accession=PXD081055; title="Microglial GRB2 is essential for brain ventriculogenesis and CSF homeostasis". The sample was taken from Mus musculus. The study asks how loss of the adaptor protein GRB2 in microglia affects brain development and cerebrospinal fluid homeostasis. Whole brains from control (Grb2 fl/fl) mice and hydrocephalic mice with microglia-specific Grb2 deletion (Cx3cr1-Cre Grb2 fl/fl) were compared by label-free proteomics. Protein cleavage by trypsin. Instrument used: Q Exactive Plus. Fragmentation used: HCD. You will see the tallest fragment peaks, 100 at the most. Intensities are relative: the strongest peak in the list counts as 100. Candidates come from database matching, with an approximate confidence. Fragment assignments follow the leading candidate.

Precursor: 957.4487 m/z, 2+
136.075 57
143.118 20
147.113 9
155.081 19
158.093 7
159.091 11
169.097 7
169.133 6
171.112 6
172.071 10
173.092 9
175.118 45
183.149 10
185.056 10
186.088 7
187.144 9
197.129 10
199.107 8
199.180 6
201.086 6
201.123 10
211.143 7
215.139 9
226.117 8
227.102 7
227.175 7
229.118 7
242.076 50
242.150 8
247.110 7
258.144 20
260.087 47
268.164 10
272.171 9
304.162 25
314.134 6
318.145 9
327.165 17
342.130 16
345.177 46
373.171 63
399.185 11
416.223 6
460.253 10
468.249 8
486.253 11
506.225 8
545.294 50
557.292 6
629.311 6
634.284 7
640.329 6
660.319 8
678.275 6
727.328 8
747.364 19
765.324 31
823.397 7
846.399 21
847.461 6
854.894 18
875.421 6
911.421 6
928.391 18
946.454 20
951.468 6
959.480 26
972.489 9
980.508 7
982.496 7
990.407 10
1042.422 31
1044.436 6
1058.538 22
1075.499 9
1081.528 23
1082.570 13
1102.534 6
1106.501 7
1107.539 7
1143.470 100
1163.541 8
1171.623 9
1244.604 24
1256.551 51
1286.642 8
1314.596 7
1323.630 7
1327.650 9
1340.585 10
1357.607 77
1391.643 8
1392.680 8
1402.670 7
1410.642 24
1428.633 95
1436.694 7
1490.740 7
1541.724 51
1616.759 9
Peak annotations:
y1	175.118
y2	304.162
y5	678.275
y6	765.324
y7	928.391
y8	1042.422
y9	1143.470
y10	1256.551
y11	1357.607
y12	1428.633
y13	1541.724
b3	260.087
b4	373.171
b5	486.253
b6	557.292
y1-NH3	158.093
y11-NH3	1340.585
y12-H2O	1410.642
b2-H2O	185.056
b3-H2O	242.076
b5-H2O	468.249
b7-H2O	640.329
a4	345.177
internal-GI-CO	143.118
internal-AT-H2O	155.081
internal-GI	171.112
internal-AT	173.092
internal-TL-CO	187.144
internal-TL-H2O	197.129
internal-II-CO	199.180
internal-TL	215.139
internal-II	227.175
internal-SGI	258.144
immonium Y	136.075
Call: DSGIIATLTNYSENMER
Estimated confidence: 99%
Other possibilities: nothing close
PTMs: none | Mass error: -0.4 ppm | Matched intensity: 59% | Bonds covered: 12 of 16 | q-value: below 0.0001 | Protein's organism: Mus musculus | Precursor neutral mass: 1912.883 Da